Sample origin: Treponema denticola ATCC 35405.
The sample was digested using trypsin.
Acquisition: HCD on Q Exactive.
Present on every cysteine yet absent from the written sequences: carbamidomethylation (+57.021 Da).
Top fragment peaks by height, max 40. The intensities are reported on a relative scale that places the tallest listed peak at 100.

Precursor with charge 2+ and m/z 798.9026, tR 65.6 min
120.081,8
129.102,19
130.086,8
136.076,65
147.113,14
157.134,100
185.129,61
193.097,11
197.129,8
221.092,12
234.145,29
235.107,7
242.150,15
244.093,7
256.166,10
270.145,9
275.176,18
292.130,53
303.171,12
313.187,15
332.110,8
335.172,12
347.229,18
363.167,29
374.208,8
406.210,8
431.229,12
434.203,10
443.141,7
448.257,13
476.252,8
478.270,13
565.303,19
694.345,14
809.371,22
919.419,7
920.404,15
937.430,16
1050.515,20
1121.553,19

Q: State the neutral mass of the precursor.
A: Using (m/z − 1.00728) × 2, the mass is 1595.791 Da.

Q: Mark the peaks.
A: {"y1 +K": 147.11, "y2 +S": 234.15, "y3 +L": 347.23, "y4 +M": 478.27, "y5 +S": 565.30, "y6 +E": 694.35, "y7 +D": 809.37, "y8 +Q": 937.43, "y9 +L": 1050.52, "y10 +A": 1121.55, "b2 +AI": 185.13, "b3 +A": 256.17, "b4 +G": 313.19, "b5 +Y": 476.25, "y1-H2O": 129.10, "y1-NH3": 130.09, "y8-H2O": 919.42, "y8-NH3": 920.40, "a2": 157.13, "a5": 448.26, "internal GY-CO": 193.10, "internal GY": 221.09, "internal YA": 235.11, "internal LQ": 242.15, "internal QD": 244.09, "internal AGY": 292.13, "internal DES": 332.11, "internal AGYA": 363.17, "immonium Y": 136.08}

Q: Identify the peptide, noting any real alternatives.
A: AIAGYALQDESMLSK - 99%

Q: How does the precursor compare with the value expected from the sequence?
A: Computed m/z 798.9005, giving +2.6 ppm error.

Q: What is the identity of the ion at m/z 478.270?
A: The signal at m/z 478.270 corresponds to y4, namely the last 4 residues (MLSK), charge 1+.

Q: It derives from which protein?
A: TPM domain-containing protein (TDE_2527, Q73JW0), residues 151 to 165.

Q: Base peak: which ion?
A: m/z 157.134 is assigned as a2, that is, the first 2 residues (AI), charge 1+, minus CO.